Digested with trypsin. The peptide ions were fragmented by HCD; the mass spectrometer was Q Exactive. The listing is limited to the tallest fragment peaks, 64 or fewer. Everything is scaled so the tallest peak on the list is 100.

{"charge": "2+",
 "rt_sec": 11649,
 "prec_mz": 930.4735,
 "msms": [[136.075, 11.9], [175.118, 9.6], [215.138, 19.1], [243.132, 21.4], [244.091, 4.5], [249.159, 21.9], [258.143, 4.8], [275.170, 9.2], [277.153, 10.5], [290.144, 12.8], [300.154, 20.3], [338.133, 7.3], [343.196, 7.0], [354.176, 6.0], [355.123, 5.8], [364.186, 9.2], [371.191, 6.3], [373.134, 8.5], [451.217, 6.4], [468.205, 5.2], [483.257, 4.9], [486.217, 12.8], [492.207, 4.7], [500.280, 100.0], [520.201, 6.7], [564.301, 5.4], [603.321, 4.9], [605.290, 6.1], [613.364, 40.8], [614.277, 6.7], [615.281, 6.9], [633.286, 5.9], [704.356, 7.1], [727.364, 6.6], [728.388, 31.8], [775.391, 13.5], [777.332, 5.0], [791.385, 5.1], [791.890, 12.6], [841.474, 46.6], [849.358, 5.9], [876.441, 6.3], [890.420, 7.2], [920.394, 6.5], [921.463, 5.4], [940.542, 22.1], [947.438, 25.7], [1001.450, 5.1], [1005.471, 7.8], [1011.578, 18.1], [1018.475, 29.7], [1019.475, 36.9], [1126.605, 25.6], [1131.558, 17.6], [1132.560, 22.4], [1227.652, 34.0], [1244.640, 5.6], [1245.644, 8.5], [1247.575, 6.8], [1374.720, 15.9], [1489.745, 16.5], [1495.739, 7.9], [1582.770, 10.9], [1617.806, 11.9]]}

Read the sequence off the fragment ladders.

Neutral precursor mass: 1858.932 Da, from m/z 930.4735 at charge 2+.

y ions: C-terminus first, starting mass water plus a proton (19.018):
y2 275.170: +256.152 = a gap, perhaps K + Q
y4 500.280: +225.110 = a gap, perhaps P + Q
y5 613.364: +113.084 = L/I
y6 728.388: +115.024 = D
y7 841.474: +113.086 = L/I
y8 940.542: +99.068 = V
y9 1011.578: +71.036 = A
y10 1126.605: +115.027 = D
y11 1227.652: +101.047 = T
y12 1374.720: +147.068 = F
y13 1489.745: +115.025 = D
y(n) 1617.806: +128.061 = a gap, perhaps Q, or A + G
Gap from the last y ion to MH+: 242.13 = a gap, perhaps E + L/I, or K + N

In the b series, reading runs from the N-terminus and begins at a proton (1.007):
b2 243.132: +242.125 = a gap, perhaps E + L/I, or K + N
b3 300.154: +57.022 = G
b4 371.191: +71.037 = A
b5 486.217: +115.026 = D
b6 633.286: +147.069 = F
b8 849.358: +216.072 = a gap, perhaps D + T, or E + S
b9 920.394: +71.036 = A
b(n) 1247.575: +327.181 = a gap that this step does not resolve

The steps fix [gap 242.125]GADFTDAVLDL[gap 225.110][gap 256.152], where a mass stands for residues that they leave open. I and L are not distinguished.

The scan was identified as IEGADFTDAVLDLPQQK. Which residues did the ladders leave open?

The gap of 242.125 is IE, calculated 242.127.
The gap of 225.110 is PQ, calculated 225.111.
The gap of 256.152 is QK, calculated 256.154.
The whole peptide comes to 1858.931 Da, against 1858.932 measured.

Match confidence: 99%
Peak assignments:
y4: 500.28
y7: 841.47
y5: 613.36
y11: 1227.65
y6: 728.39
y10: 1126.61
y8: 940.54
b2: 243.13
b3: 300.15
a2: 215.14
y9: 1011.58
y13: 1489.75
y12: 1374.72
b5: 486.22
y15: 1617.81
y2: 275.17
int EGAD: 373.13
a4: 343.20
b12: 1247.58
b9: 920.39
b4: 371.19
a6: 605.29
int PQQ: 354.18
b8: 849.36
b6: 633.29
p-H2O++: 921.46
b5-H2O: 468.21
b10-H2O: 1001.45
y4-NH3: 483.26
y2-NH3: 258.14
int GAD: 244.09